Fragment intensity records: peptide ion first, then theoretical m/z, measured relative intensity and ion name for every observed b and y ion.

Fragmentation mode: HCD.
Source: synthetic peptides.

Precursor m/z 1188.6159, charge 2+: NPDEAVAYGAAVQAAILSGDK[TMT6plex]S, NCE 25
(456.173, 0.28)[b4] (463.308, 0.29)[y2] (527.210, 0.74)[b5]
(626.278, 0.97)[b6] (635.356, 0.46)[y4] (697.315, 0.95)[b7]
(722.388, 0.84)[y5] (835.472, 1.00)[y6] (860.378, 0.61)[b8]
(917.400, 0.36)[b9] (948.556, 0.34)[y7] (988.437, 0.45)[b10]
(1019.593, 0.57)[y8] (1059.474, 0.49)[b11] (1090.631, 0.46)[y9]
(1158.543, 0.38)[b12] (1218.689, 0.67)[y10] (1388.795, 0.37)[y12]
(1516.853, 0.60)[y14]

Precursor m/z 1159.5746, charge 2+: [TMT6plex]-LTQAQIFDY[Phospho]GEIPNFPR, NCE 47
(175.119, 0.48)[y1] (272.172, 0.60)[y2] (343.254, 1.00)[b1]
(419.240, 0.21)[y3] (444.302, 0.58)[b2] (533.283, 0.07)[y4]
(572.361, 0.80)[b3] (630.336, 0.61)[y5] (643.398, 0.49)[b4]
(743.420, 0.35)[y6] (771.456, 0.52)[b5] (872.462, 0.02)[y7]
(884.540, 0.11)[b6] (929.484, 0.04)[y8] (1031.609, 0.04)[b7]
(1146.636, 0.07)[b8] (1172.514, 0.03)[y9] (1446.687, 0.02)[b10]

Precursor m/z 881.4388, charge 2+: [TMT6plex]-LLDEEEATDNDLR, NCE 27
(175.119, 0.12)[y1] (288.203, 1.00)[y2] (343.254, 0.20)[b1]
(403.230, 0.01)[y3] (456.338, 0.11)[b2] (517.273, 0.28)[y4]
(571.365, 0.31)[b3] (632.300, 0.01)[y5] (700.408, 0.07)[b4]
(733.348, 0.02)[y6] (804.385, 0.07)[y7] (829.450, 0.07)[b5]
(933.427, 0.04)[y8] (958.493, 0.08)[b6] (1029.530, 0.05)[b7]
(1062.470, 0.03)[y9] (1130.578, 0.02)[b8] (1191.512, 0.10)[y10]
(1245.605, 0.10)[b9] (1306.539, 0.05)[y11] (1419.623, 0.06)[y12]
(1474.675, 0.19)[b11] (1587.759, 0.02)[b12]

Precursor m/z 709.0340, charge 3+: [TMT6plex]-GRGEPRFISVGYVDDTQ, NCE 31
(147.076, 0.84)[y1] (222.150, 0.01)[b2++] (248.124, 0.42)[y2]
(315.182, 0.25)[b4++] (363.151, 0.03)[y3] (441.759, 0.05)[b6++]
(443.293, 0.03)[b2] (478.178, 0.03)[y4] (571.835, 0.05)[b8++]
(577.246, 0.01)[y5] (615.351, 0.04)[b9++] (629.357, 0.19)[b4]
(664.885, 0.09)[b10++] (693.396, 0.33)[b11++] (774.928, 0.56)[b12++]
(824.462, 0.28)[b13++] (881.976, 0.48)[b14++] (939.489, 1.00)[b15++]
(990.013, 0.14)[b16++] (1496.738, 0.01)[y13]

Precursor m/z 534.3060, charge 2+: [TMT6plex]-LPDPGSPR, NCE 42
(175.119, 0.04)[y1] (272.172, 0.06)[y2] (343.254, 0.26)[b1]
(359.204, 0.01)[y3] (440.307, 0.01)[b2] (513.278, 1.00)[y5]
(555.334, 0.36)[b3] (709.408, 0.01)[b5] (725.358, 0.03)[y7]